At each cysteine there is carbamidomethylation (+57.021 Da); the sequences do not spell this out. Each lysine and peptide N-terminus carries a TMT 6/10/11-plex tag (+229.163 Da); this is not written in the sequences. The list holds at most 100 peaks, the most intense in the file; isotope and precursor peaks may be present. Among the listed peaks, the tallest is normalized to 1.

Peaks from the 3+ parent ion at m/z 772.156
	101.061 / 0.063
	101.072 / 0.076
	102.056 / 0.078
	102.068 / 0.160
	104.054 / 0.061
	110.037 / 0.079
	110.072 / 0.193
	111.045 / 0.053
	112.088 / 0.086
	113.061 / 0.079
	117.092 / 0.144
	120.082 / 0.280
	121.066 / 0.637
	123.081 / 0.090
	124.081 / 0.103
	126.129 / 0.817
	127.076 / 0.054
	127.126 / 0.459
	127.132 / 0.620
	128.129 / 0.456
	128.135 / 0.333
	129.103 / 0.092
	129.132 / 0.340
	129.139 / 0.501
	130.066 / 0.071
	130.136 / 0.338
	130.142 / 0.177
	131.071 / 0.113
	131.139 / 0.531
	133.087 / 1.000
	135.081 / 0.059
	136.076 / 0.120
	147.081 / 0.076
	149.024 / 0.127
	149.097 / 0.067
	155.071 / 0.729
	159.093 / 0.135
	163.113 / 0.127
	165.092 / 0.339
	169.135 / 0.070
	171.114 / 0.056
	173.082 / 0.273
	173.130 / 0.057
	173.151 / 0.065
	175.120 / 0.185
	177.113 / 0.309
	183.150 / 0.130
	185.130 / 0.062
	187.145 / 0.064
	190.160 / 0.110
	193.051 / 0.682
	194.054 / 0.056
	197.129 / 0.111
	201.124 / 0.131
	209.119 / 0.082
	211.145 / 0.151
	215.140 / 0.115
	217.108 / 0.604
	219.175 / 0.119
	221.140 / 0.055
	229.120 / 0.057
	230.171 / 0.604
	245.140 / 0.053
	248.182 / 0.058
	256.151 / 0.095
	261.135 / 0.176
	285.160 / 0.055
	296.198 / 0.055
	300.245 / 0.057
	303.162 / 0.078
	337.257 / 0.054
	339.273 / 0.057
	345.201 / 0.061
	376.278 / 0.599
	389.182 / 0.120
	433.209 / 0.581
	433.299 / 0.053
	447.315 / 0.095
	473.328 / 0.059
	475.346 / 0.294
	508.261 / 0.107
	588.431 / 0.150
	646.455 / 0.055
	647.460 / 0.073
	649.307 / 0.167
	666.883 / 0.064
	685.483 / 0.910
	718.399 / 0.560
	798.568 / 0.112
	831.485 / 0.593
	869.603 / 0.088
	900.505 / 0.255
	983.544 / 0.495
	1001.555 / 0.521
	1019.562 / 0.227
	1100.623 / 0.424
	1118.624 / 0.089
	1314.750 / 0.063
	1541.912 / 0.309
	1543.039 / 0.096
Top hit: DYPLLSTVLTLALPLVK
Confidence: confident, 99%
Other contenders: nothing close
Modifications: only the fixed ones | Calculated monoisotopic mass: 2313.4329 Da | Backbone bonds with an ion: 12 of 16 | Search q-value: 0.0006 | Protein match: DUF3318 domain-containing protein (H16_A2822, Q0K7X1) | Residues: 89-105 | Species: Cupriavidus necator | Precursor neutral mass: 2313.446 Da | Stretches of unproven order: P3-L4, S6-T7, L9-L11
Annotated peaks: reporter ion 126.129; reporter ion 127.126; reporter ion 127.132; reporter ion 128.129; reporter ion 128.135; reporter ion 129.132; reporter ion 129.139; reporter ion 130.136; reporter ion 130.142; reporter ion 131.139; immonium Y 136.076; whole tag 230.171; b1+ 345.201; y1+ 376.278; y2+ 475.346; b2+ 508.261; y3+ 588.431; y4+ 685.483; b4+ 718.399; y5+ 798.568; b5+ 831.485; y6+ 869.603; b6-H2O+ 900.505; b7-H2O+ 1001.555; b7+ 1019.562; b8-H2O+ 1100.623; b8+ 1118.624; b10-H2O+ 1314.750

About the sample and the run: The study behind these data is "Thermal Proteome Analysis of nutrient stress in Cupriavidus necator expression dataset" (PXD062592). The sample under study is from Cupriavidus necator H16. Conditions of this sample: strain: H16; material: cells. Enzymatic digestion was performed using trypsin. MS instrument: Q Exactive. Peaks come from MaxQuant's processed lists, in which most multiply charged fragments are given as 1+.